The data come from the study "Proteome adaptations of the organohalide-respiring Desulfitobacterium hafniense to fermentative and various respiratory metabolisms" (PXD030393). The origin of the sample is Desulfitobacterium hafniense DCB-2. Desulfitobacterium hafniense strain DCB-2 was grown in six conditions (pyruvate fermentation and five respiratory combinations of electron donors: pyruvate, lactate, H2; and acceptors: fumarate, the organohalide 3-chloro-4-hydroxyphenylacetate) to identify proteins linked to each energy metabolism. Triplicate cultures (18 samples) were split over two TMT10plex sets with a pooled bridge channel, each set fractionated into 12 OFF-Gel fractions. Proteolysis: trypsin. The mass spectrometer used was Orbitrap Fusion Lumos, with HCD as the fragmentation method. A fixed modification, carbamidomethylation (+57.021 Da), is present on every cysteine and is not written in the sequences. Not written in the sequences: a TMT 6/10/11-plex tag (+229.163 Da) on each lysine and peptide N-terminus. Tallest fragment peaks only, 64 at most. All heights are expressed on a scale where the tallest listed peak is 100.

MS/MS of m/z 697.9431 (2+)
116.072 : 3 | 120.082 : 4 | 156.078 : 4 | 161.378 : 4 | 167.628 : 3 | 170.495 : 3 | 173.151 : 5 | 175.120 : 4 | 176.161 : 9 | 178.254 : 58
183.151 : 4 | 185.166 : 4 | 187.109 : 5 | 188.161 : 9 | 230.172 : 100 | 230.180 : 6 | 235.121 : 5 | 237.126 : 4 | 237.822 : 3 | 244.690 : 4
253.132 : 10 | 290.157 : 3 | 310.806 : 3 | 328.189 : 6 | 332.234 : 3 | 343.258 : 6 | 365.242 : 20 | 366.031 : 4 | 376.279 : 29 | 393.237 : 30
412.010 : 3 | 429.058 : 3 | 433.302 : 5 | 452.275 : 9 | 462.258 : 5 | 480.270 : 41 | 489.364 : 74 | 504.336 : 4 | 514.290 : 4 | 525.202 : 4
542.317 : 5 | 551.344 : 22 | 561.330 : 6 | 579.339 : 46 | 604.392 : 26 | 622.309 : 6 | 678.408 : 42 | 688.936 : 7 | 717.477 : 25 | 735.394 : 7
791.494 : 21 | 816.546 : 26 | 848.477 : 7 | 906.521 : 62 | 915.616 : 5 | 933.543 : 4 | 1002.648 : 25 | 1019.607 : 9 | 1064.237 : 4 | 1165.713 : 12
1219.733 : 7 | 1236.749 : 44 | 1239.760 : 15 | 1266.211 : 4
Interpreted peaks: {"187.109": "internal SV", "230.172": "tag ion", "328.189": "internal VLD", "365.242": "a1", "376.279": "y1", "393.237": "b1", "452.275": "a2", "462.258": "b2-H2O", "480.270": "b2", "489.364": "y2", "551.344": "a3", "561.330": "b3-H2O", "579.339": "b3", "604.392": "y3", "678.408": "b4", "688.936": "precursor-H2O²⁺", "717.477": "y4", "791.494": "b5", "816.546": "y5", "906.521": "b6", "915.616": "y6", "1002.648": "y7", "1019.607": "b7"}
Best candidate: YSVVLDLK
How sure: near certain
Precursor mass error: +9.3 ppm
Bond coverage: 7 of 7
From protein: DUF3828 domain-containing protein (Dhaf_1315, B8G253)